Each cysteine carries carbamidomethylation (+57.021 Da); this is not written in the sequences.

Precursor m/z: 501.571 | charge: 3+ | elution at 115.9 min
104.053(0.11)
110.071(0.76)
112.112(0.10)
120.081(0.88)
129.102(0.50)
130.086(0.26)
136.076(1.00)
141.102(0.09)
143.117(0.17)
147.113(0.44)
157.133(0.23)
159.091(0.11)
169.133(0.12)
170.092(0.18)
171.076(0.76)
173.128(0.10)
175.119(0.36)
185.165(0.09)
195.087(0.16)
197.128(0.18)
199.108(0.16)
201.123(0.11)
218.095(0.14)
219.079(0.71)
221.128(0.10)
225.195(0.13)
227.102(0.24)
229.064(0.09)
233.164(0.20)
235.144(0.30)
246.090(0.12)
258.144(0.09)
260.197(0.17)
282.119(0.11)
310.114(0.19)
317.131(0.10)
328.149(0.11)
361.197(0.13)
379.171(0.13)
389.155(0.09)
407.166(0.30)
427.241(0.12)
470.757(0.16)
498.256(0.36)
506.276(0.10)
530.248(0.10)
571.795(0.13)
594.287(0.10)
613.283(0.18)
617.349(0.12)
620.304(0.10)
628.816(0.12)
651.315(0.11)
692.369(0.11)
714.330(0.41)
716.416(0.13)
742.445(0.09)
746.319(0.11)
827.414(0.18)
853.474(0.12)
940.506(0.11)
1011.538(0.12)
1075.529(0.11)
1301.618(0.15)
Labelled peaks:
ion	m/z
imm M	104.053
imm H	110.071
y1-H2O	129.102
y1-NH3	130.086
y1	147.113
a2	219.079
b2-H2O	229.064
y2	260.197
y7 2+	427.241
y8 2+	470.757
y9 2+	506.276
y10 2+	571.795
y5	617.349
y11-NH3 2+	620.304
y11 2+	628.816
y6	716.416
y7	853.474
y8	940.506
y9	1011.538
Possible identities:
  DMNMASHVDEILK: very strong
Elemental formula: C62H103N17O22S2 | Theoretical neutral mass: 1501.6905 Da | Bonds covered: 9 of 12 | Precursor neutral mass: 1501.691 Da | Order not fixed by the main ion series: D1-M2, D9-I11

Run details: Conditions of this sample: organism: microbial mat metagenome (Epsilon- and Gammaproteobacteria); material: filamentous microbial biofilm; setting: shallow-water marine gas vent, about 3 m depth; extract: total protein, Laemmli buffer and urea, in-gel trypsin digest; method: label-free nanoLC-MS/MS, C18, Q Exactive HF, data-dependent acquisition. Proteolysis was carried out with trypsin.